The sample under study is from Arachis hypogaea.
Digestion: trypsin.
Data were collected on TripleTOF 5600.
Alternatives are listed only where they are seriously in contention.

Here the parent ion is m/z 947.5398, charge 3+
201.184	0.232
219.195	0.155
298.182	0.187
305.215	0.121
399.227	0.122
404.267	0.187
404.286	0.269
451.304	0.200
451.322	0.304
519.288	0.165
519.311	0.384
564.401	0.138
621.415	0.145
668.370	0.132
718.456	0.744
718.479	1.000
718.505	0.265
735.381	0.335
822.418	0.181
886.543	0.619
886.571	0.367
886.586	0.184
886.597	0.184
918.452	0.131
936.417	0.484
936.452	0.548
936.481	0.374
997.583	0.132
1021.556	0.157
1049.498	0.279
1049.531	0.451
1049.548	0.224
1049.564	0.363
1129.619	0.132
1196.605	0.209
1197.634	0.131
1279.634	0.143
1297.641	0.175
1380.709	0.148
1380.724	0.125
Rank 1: (+304.21)-VDTDSNLFTTITVNEPAPGLK(+304.21) (99%)
Modified residues: an iTRAQ 8-plex tag on the N-terminus and an iTRAQ 8-plex tag on K21
Formula: C112[13C]14H206N30[15N]2O41
Monoisotopic mass: 2839.5429 Da
Share of listed intensity explained: 47%
Backbone bonds with an ion: 13 of 20
Source protein: Mitochondrial outer membrane protein porin (Ahy_A10g047731, A0A445B3G3)
Residues: 71-91
Measured neutral mass: 2839.598 Da
Fragment annotation: 451.32 is y1, 564.40 is y2, 621.42 is y3, 718.48 is y4, 886.57 is y6, 404.29 is b1, 519.31 is b2, 735.38 is b4, 822.42 is b5, 936.45 is b6, 1049.55 is b7, 1196.61 is b8, 1297.64 is b9, 997.58 is y7-H2O, 918.45 is b6-H2O, 1279.63 is b9-H2O, 1380.71 is b10-H2O, 1021.56 is a7, 305.22 is tag ion